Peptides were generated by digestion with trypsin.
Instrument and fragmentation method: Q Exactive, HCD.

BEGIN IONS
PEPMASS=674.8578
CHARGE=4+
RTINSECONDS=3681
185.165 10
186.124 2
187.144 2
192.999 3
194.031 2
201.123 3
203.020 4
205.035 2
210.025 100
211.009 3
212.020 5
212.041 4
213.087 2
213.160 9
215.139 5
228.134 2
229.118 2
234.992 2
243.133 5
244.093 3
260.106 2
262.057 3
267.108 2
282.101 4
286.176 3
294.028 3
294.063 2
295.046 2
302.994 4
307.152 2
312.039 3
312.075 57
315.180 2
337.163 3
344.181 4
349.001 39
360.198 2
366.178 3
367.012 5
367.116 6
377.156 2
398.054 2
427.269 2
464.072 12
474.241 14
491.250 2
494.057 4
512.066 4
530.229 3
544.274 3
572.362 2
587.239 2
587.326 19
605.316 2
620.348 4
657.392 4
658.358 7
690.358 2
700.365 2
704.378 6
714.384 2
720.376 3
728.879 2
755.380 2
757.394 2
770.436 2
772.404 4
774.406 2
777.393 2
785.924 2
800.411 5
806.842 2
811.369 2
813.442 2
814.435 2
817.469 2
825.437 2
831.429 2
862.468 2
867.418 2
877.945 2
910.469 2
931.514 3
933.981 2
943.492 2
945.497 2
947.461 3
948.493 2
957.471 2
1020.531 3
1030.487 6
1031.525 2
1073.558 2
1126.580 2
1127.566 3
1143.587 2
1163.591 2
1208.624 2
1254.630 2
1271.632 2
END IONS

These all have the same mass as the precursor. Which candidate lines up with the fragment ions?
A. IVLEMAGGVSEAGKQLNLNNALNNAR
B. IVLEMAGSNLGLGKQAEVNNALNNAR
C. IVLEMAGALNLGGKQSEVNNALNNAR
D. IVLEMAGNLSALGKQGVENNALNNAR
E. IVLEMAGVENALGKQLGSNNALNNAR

E = IVLEMAGVENALGKQLGSNNALNNAR. Matches among the b and y ions: 10 for A, 10 for B, 9 for C, 9 for D and 17 for E.

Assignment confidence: confident
Annotated peaks: 185.165 [a2]; 213.160 [b2]; 228.134 [internal AGV]; 260.106 [internal MAG]; 360.198 [y3]; 427.269 [internal LGKQ]; 474.241 [y4]; 587.326 [y5]; 658.358 [y6]; 700.365 [y13^2]; 704.378 [y21^3]; 714.384 [b7]; 720.376 [y14-NH3^2]; 728.879 [y14^2]; 755.380 [y7-NH3]; 772.404 [y7]; 813.442 [b8]; 825.437 [b16-NH3^2]; 862.468 [b17^2]; 933.981 [y18-NH3^2]; 1020.531 [y20^2]; 1030.487 [y10]; 1126.580 [y11-NH3]; 1127.566 [b11]; 1143.587 [y11]; 1254.630 [y12-NH3]; 1271.632 [y12]